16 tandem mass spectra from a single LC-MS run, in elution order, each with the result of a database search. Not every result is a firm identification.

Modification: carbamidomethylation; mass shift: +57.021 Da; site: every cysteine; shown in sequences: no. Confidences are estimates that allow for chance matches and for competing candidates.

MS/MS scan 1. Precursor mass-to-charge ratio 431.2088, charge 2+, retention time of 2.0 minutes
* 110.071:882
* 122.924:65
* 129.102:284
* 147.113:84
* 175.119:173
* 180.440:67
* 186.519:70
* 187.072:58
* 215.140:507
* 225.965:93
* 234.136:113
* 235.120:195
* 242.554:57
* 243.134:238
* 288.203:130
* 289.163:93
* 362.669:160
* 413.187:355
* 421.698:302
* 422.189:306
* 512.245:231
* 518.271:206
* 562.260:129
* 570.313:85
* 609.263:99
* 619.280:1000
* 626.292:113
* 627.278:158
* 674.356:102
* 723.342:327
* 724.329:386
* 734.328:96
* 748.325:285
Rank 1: unidentified

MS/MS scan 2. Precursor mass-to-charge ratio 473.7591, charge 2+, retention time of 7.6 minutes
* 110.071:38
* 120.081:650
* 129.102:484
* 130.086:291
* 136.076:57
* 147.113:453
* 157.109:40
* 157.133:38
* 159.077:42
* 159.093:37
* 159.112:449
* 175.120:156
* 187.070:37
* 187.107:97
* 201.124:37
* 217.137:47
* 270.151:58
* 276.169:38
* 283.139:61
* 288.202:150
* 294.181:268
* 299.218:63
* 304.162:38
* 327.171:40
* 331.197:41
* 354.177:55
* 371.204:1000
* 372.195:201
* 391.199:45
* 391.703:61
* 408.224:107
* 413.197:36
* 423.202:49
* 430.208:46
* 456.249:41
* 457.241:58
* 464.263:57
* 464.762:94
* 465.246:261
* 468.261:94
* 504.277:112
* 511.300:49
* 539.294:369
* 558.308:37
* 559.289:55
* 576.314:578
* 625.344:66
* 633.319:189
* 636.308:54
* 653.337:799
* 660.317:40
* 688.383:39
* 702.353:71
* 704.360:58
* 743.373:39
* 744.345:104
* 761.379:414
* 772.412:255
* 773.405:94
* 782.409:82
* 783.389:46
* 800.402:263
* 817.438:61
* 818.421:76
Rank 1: KNQGKSER - fairly high, 85%; else another sequence or form - very low, 15%
Mods: none; Theoretical neutral mass: 945.4992 Da; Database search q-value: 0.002
Peaks accounted for:
y1-H2O: 157.109
y1: 175.120
b5-NH3^2+: 270.151
y2: 304.162
b3-NH3: 354.177
b3: 371.204
y3: 391.199
parent-H2O^2+: 464.762
parent-NH3^2+: 465.246
b5-NH3: 539.294
y5-H2O: 558.308
y5-NH3: 559.289
y5: 576.314
b6-H2O: 625.344
y6: 704.360
b7: 772.412
y7-H2O: 800.402
y7: 818.421

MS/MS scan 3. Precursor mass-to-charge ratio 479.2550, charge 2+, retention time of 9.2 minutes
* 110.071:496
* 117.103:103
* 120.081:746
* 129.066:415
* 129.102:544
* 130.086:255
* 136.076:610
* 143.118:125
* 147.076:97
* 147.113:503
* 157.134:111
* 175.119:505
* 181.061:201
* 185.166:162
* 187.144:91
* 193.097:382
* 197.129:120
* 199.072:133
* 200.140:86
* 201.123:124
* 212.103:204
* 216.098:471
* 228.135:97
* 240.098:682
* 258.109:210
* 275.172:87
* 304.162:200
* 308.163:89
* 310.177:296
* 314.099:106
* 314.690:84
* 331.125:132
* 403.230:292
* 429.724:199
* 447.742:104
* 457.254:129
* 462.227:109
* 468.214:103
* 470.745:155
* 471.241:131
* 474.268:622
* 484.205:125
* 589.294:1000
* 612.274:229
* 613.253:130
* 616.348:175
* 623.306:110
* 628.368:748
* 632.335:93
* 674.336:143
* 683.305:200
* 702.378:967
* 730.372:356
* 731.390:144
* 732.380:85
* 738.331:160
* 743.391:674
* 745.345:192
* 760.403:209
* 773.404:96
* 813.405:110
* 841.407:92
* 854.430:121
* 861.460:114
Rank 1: VQDLTPER - low, 45%; else another sequence or form - low, 55%
Peaks accounted for:
y1: 175.119
a2: 200.140
b2: 228.135
y2: 304.162
y7^2+: 429.724
parent-NH3^2+: 470.745
y6: 730.372
y7-NH3: 841.407

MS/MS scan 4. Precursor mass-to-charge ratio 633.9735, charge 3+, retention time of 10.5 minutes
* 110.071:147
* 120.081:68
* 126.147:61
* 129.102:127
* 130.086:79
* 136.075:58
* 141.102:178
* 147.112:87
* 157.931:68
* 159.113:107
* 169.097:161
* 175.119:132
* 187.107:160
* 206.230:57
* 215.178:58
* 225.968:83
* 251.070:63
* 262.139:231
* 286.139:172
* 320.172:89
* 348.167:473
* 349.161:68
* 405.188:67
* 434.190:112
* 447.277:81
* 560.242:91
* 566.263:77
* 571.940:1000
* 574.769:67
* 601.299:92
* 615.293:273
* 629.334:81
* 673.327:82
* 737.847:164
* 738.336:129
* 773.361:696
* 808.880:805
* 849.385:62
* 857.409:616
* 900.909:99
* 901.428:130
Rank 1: VSPAAEDREQEGDIVER - fairly high, 90%
Mods: none; Theoretical neutral mass: 1898.8970 Da; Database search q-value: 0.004
Peaks accounted for:
a2: 159.113
b2-H2O: 169.097
y1: 175.119
b2: 187.107
internal GDI: 286.139
b8-NH3^2+: 405.188
y15^3+: 571.940
y11^2+: 673.327
y12^2+: 737.847
y13^2+: 773.361
y14^2+: 808.880
y15^2+: 857.409
y16^2+: 900.909

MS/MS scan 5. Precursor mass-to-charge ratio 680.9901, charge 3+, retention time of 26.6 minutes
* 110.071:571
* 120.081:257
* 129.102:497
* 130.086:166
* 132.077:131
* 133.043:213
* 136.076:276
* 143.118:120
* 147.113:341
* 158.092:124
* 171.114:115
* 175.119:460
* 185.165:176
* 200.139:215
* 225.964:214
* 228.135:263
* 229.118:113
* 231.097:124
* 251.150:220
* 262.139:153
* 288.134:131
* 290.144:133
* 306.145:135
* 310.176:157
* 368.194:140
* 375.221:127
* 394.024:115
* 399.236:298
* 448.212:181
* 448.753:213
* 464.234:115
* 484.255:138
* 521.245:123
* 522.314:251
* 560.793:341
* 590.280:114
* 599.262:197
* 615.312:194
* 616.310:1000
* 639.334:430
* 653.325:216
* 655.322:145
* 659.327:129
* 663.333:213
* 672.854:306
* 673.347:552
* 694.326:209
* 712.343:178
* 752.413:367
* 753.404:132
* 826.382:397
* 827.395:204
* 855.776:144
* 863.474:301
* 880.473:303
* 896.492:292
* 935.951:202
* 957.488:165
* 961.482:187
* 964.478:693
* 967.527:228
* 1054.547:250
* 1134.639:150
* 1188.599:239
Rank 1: no peptide assigned

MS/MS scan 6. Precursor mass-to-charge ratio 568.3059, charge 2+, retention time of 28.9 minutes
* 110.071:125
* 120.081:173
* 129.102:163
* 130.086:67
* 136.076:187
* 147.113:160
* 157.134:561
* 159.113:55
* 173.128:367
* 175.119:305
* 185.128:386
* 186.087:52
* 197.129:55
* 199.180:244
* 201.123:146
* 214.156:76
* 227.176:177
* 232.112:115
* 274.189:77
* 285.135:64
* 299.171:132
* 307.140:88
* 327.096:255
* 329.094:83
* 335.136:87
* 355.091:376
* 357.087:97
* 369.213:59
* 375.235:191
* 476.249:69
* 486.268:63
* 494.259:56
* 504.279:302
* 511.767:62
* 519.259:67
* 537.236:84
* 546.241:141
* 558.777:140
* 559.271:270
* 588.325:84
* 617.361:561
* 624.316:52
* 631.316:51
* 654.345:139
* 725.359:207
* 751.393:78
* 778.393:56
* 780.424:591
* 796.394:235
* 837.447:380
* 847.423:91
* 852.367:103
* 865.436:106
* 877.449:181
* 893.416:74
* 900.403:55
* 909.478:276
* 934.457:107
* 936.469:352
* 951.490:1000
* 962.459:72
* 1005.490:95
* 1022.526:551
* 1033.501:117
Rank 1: LANGASYRQR - very low, 30%; else another sequence or form - medium, 70%
Peaks accounted for:
immonium Y: 136.076
a2: 157.134
y1: 175.119
b2: 185.128
b3: 299.171
y8^2+: 476.249
y9^2+: 511.767
y6: 780.424
y7: 837.447
y8-NH3: 934.457
y8: 951.490
y9-NH3: 1005.490
y9: 1022.526

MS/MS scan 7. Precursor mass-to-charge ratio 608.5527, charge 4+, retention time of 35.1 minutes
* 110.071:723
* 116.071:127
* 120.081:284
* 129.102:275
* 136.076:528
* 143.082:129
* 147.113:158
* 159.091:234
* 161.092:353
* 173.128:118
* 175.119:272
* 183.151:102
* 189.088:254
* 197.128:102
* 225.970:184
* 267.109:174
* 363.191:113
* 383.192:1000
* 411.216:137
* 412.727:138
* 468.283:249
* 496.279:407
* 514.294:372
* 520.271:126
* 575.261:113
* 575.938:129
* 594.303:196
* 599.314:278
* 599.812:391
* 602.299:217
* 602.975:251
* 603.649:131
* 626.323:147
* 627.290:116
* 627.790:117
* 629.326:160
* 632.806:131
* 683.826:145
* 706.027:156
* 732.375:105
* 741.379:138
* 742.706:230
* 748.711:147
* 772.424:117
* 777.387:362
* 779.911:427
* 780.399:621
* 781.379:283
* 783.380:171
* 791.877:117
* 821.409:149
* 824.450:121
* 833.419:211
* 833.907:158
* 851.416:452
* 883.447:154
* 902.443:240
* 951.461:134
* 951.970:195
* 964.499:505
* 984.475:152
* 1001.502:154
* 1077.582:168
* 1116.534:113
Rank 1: TSQNVHVSSNYHLLAWYQQR - fairly high, 90%
Mods: none; Theoretical neutral mass: 2430.1829 Da; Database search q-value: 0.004
Peaks accounted for:
immonium H: 110.071
immonium Y: 136.076
immonium W: 159.091
a2: 161.092
y1: 175.119
b2: 189.088
y4: 594.303
y9-NH3^2+: 599.314
y9-NH3^2+ iso1: 599.812
y19^3+: 777.387
y12-NH3^2+: 781.379
y13^2+: 833.419
y6: 851.416
y15^2+: 951.461
y15^2+ iso1: 951.970
y7: 964.499
y8: 1077.582

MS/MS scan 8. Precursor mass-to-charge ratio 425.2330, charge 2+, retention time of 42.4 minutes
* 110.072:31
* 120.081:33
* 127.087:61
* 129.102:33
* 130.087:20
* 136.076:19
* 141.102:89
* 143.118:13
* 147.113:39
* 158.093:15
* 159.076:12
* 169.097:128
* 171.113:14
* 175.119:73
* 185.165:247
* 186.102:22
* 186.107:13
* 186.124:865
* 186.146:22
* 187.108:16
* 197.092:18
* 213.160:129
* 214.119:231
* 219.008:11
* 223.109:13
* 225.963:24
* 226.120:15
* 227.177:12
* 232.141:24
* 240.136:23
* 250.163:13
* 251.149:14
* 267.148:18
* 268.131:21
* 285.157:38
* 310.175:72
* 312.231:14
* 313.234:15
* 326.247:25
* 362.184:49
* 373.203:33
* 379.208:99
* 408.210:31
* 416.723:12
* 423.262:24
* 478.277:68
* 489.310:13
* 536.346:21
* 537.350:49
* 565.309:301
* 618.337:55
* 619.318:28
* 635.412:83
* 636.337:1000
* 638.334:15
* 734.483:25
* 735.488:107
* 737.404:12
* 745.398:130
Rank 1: unidentified

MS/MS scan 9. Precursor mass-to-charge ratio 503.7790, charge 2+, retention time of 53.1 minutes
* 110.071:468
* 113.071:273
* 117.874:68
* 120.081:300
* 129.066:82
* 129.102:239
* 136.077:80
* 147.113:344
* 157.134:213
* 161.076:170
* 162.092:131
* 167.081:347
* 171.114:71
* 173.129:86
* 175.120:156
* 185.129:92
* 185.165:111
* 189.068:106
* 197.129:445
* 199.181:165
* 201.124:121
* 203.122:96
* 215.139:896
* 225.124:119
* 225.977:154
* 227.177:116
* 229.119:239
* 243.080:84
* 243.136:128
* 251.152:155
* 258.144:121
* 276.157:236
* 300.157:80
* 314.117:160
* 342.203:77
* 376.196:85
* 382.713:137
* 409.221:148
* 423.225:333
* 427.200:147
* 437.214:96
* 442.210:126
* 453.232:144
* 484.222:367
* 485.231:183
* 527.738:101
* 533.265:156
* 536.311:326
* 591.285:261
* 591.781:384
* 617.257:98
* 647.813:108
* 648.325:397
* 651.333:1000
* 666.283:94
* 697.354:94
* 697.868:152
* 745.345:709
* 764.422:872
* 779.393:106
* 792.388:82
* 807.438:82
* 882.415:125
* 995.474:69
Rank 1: EIIDLFEK - fairly high, 95%
Mods: none; Theoretical neutral mass: 1005.5383 Da; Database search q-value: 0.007
Peaks accounted for:
immonium F: 120.081
y1-H2O: 129.102
y1: 147.113
a2: 215.139
b2-H2O: 225.124
b2: 243.136
y2-H2O: 258.144
y2: 276.157
internal IID: 342.203
y6^2+: 382.713
y3: 423.225
b4-H2O: 453.232
y4: 536.311
y5: 651.333
y6: 764.422

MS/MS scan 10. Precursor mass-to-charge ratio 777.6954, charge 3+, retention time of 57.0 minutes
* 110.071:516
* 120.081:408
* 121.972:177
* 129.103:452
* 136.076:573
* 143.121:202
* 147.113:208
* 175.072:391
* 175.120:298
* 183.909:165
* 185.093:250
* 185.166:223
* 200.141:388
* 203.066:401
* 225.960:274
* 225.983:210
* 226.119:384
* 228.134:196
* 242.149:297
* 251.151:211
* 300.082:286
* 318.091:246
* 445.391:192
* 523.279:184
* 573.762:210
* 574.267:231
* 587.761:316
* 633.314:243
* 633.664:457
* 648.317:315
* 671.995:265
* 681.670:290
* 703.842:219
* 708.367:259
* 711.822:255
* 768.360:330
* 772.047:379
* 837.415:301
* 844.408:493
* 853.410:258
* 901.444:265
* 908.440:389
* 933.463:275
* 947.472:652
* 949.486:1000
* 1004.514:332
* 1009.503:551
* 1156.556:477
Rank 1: no peptide assigned

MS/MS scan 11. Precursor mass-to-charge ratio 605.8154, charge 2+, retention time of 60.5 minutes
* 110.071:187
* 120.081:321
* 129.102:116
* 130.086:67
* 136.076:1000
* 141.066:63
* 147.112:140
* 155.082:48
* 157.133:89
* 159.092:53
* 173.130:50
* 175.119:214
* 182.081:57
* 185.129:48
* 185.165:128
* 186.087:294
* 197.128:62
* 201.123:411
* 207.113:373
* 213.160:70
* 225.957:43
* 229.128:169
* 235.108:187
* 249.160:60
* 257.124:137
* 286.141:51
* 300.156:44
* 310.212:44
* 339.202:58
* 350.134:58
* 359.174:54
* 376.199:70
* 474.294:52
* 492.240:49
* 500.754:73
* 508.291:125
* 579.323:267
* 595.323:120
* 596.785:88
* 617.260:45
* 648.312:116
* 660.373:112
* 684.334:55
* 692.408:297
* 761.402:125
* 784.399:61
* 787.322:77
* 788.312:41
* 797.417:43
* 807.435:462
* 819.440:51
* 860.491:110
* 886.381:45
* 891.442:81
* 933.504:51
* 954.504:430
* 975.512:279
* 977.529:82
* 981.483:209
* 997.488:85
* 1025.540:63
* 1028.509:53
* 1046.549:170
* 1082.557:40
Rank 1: no confident match
Seems to contain ions of: YADSLWDIVK [z=2] - y1 147.112, b2 235.108, b3 350.134, y4 474.294, y5 660.373, y7 860.491, y8 975.512, y9 1046.549

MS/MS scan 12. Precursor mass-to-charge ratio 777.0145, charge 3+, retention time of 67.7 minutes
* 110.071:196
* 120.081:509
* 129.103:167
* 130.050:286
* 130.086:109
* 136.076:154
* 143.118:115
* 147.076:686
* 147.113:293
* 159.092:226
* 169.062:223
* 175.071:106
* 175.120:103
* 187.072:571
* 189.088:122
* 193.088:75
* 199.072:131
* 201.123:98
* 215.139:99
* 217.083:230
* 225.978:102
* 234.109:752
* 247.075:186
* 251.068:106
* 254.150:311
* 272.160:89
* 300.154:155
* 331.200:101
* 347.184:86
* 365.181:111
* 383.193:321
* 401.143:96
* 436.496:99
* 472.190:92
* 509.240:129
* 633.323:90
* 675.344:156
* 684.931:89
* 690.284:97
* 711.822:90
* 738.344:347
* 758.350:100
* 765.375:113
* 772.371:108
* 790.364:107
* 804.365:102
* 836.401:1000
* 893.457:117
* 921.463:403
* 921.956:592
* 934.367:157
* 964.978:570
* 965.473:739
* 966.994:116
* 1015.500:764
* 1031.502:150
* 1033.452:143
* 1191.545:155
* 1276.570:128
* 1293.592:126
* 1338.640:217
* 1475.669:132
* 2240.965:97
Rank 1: no confident match

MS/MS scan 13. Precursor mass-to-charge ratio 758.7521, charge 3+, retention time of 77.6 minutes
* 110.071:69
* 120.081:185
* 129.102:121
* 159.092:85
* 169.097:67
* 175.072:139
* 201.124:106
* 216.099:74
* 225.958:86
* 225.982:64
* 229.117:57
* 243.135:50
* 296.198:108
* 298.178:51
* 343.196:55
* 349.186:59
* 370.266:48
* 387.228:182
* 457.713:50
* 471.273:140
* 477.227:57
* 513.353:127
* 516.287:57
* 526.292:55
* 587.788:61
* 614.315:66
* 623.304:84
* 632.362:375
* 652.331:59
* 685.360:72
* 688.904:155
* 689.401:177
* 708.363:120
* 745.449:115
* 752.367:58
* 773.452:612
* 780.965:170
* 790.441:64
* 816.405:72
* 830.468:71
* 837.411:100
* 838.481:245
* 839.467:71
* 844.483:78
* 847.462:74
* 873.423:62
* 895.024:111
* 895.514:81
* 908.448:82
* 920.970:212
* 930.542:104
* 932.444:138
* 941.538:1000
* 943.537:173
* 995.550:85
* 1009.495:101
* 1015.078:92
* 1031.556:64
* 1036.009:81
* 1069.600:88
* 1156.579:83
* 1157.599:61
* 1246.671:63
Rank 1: LSLFEVTGLASSQPAPTLLSSR - fairly high, 90%
Mods: none; Theoretical neutral mass: 2273.2267 Da; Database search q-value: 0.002
Peaks accounted for:
immonium F: 120.081
b2: 201.124
b3-H2O: 296.198
internal TGLA: 343.196
y3: 349.186
y7^2+: 387.228
y9^2+: 471.273
y10-H2O^2+: 526.292
y7: 773.452
b7: 790.441
y8: 844.483
b8: 847.462
y9: 941.538
y10: 1069.600
Further peaks fit a co-eluting peptide: DSDDPLSHIHFTAEGEVTFR [z=3] - y6 708.363, y7 837.411, y8 908.448, y9 1009.495

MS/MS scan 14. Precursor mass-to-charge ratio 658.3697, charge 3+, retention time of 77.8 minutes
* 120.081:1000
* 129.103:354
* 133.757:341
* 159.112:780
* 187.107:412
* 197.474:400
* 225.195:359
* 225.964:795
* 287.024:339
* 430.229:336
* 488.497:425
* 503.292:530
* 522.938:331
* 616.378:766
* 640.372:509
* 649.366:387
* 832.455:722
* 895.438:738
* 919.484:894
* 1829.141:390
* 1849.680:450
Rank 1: TSQLPLLSTLSSELTVQR - fairly high, 90%
Mods: none; Theoretical neutral mass: 1972.0841 Da; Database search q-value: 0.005
Peaks accounted for:
b4: 430.229
y4: 503.292
y5: 616.378
b6: 640.372
y7: 832.455
y8: 919.484

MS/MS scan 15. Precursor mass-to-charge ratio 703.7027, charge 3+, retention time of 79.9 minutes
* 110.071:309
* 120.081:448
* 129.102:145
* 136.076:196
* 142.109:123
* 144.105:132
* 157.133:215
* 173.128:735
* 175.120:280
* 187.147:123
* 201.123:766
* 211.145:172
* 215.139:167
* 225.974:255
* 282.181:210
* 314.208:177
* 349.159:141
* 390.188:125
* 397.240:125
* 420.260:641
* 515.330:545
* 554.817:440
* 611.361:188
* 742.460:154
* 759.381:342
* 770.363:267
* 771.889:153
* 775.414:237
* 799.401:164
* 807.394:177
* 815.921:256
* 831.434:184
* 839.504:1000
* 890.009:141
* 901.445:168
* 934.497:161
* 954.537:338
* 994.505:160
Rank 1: no confident match

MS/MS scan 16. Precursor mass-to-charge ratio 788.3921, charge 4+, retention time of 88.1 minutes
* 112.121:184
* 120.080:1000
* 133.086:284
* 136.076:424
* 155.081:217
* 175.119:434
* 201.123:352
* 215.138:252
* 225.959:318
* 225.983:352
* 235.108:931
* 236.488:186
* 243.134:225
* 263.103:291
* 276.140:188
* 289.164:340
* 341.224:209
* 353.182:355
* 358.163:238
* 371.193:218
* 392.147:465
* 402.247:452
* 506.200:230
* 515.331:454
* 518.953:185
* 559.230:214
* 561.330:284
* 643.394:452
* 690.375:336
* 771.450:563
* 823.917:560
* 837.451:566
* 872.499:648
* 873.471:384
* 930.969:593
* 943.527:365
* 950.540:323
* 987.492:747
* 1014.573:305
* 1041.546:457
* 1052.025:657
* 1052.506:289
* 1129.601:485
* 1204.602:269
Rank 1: no reliable match
Seems to contain ions of: EVAAFAQFGSDLDAATQQLLNR [z=3] - y1 175.119, y2 289.164, b4 371.193, y3 402.247, y4 515.331, y6 771.450, y7 872.499, y8 943.527, y9 1014.573, y10 1129.601

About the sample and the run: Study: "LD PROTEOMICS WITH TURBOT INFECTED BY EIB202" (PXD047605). Sample source (organism): Scophthalmus maximus. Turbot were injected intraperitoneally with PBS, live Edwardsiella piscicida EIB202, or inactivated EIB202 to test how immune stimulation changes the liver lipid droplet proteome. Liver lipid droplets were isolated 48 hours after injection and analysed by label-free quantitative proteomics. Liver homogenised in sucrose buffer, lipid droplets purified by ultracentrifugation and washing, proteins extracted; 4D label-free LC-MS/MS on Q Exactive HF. The sample: material: liver lipid droplets; time: 48 hours post-injection; treatment: PBS injection (control). For digestion, trypsin was used. How were the spectra acquired? On Q Exactive HF, using HCD.